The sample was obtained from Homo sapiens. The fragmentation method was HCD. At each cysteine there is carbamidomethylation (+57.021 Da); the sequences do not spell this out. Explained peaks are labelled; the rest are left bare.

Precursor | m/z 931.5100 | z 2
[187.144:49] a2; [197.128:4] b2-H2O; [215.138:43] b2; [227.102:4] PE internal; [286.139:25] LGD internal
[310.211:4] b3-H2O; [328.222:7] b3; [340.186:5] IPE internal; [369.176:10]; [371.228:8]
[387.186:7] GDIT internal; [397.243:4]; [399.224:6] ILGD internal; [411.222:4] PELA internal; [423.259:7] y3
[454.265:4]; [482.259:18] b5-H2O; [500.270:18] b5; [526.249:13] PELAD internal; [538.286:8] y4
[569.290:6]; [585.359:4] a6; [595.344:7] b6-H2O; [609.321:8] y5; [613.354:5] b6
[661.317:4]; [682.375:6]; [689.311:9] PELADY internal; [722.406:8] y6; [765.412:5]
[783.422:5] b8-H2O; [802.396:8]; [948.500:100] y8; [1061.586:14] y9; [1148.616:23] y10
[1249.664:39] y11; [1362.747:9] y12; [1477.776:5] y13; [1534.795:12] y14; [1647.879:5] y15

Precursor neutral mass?
Using (m/z − 1.00728) × 2, the mass is 1861.005 Da.

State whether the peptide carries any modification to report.
No, nothing to report.

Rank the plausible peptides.
TILGDITSIPELADYIK, 0.99